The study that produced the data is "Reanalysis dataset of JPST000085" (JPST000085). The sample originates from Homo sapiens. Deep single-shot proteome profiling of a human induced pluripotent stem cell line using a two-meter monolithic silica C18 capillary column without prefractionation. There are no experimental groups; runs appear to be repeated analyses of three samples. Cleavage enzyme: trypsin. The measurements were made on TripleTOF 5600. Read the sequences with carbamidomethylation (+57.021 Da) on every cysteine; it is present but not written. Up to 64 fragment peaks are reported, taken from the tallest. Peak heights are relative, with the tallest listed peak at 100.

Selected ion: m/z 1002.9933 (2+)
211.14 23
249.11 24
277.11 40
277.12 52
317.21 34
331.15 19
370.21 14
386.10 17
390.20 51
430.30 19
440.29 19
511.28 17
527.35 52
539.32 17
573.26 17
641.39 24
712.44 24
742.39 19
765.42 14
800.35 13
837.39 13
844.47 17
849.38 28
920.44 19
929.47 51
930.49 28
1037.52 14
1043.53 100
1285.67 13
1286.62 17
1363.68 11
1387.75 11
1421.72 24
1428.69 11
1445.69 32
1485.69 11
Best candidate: FELLGCELNGCANPLGLK [very high, 99%]
PTMs: only the fixed ones
Molecular formula: C87H141N23O27S2
Precursor mass error: -4.4 ppm
Intensity explained: 52%
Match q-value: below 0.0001
Source protein: Lactadherin (MFGE8, Q08431)
Protein's organism: Homo sapiens
Neutral mass: 2003.972 Da
Interpreted peaks:
1043.53,y10
277.12,b2
527.35,y5
390.20,b3
929.47,y9
1445.69,y13
849.38,b7
712.44,y7
641.39,y6
430.30,y4
920.44,y17-H2O^2+
1285.67,y12
1485.69,y14-NH3